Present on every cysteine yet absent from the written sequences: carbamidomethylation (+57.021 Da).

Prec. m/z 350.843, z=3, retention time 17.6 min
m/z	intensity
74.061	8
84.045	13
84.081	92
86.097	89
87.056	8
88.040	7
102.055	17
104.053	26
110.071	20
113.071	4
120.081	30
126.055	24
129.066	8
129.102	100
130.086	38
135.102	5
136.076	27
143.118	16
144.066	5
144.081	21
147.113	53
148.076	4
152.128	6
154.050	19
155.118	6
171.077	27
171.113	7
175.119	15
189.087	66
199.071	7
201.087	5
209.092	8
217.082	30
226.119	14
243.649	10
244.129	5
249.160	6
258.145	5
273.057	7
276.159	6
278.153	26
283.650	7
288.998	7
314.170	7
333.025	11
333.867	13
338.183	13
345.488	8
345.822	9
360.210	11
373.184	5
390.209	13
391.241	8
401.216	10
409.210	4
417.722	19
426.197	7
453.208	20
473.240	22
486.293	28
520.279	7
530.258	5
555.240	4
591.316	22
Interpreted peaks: y1+ +K 147.113, y1++ 74.061, y2+ +M 278.153, y3+ +I 391.241, y4+ +E 520.279, y5+ +A 591.316, y6++ +K 360.210, y7++ +D 417.722, b2+ +SE 217.082, y1-H2O+ 129.102, y1-NH3+ 130.086, y7-NH3++ 409.210, y8-H2O++ 473.240, b2-H2O+ 199.071, a2+ 189.087, internal AEI 314.170, imm(E-H2O) 84.045, imm(K-NH3) 84.081, imm(L/I) 86.097, imm(D) 88.040, imm(E) 102.055, imm(M) 104.053
Best candidate: SEDKAEIMK
ID confidence: 99%
Mods: none
Chemical formula: C43H75N11O17S
Share of listed intensity explained: 58%
Bond coverage: 7 of 8
From protein: RNA-binding protein 26 (RBM26, Q5T8P6)
Position in protein: 767-775
Taxon: Homo sapiens

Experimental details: In terms of species, the sample is from Homo sapiens. The sample: material: peripheral blood mononuclear cell nuclear extract; treatment: none (nuclear proteome); extract: nuclear extract, FASP digest; method: label-free, SAX fractionation; fraction: SAX pH 8. Peptides were generated by digestion with trypsin. Precursors were fragmented using HCD.